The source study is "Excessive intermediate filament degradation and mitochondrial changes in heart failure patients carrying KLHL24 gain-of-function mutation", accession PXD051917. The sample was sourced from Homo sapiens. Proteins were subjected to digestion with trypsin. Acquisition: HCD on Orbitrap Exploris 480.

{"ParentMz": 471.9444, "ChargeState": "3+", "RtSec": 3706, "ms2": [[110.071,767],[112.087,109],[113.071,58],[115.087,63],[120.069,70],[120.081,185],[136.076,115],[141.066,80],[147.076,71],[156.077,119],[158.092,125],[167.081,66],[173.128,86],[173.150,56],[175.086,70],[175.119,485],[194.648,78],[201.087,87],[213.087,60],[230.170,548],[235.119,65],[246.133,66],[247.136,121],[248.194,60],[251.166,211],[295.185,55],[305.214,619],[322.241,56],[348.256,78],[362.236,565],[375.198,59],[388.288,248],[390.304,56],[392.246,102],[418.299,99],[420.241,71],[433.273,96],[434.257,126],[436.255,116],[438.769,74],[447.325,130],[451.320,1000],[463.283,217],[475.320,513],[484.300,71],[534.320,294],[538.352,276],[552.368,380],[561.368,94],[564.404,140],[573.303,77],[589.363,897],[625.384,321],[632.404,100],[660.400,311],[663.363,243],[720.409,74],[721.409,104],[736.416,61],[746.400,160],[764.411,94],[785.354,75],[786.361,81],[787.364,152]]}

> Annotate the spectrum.
451.320	y1 +K(tmtpro)
538.352	y2 +S
625.384	y3 +S
362.236	b1 +(tmtpro)-G
475.320	b2 +L
589.363	b3 +N
660.400	b4 +A
736.416	y4-H2O
447.325	a2
561.368	a3
632.404	a4
305.214	cleaved tag

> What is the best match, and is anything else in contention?
1. (tmtpro)-GLNAESSK(tmtpro) (99%)

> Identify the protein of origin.
Pleckstrin homology domain-containing family A member 7 (PLEKHA7, Q6IQ23), residues 1041 to 1048.

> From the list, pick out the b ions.
b1, b2, b3 and b4.

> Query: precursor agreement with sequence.
Theoretical m/z 471.9446; mass error -0.5 ppm.

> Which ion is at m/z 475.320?
m/z 475.320: b2, the first 2 residues (GL), charge 1+.